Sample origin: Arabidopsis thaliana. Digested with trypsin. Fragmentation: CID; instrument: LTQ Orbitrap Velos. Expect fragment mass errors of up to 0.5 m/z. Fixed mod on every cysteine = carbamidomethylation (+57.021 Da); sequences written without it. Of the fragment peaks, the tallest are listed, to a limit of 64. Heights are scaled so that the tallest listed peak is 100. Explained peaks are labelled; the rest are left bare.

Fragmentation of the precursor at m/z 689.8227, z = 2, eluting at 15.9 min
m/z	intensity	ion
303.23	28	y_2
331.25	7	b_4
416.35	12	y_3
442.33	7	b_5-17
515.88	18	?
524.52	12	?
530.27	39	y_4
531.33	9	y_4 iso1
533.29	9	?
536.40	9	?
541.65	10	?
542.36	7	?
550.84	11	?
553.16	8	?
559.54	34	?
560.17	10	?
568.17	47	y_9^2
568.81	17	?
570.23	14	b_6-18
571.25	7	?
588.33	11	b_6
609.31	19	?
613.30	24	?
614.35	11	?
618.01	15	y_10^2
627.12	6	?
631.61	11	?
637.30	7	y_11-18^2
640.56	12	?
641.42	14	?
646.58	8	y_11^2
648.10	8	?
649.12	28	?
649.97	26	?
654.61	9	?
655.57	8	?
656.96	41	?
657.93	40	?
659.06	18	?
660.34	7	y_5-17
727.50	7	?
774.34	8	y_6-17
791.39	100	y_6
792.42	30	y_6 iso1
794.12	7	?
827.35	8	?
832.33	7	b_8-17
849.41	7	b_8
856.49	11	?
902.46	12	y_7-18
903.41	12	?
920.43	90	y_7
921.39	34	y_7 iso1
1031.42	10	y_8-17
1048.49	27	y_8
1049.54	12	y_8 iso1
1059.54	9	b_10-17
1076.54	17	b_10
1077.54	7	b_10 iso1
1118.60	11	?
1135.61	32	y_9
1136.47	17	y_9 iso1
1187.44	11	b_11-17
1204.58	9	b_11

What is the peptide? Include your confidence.
SGVSQENM(+15.99)NLQR, 99%

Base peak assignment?
The ion y_6 accounts for m/z 791.39: the last 6 residues (NMNLQR), charge 1+.

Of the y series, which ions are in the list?
y2, y3, y4, y6, y7, y8, y9, y10 and y11.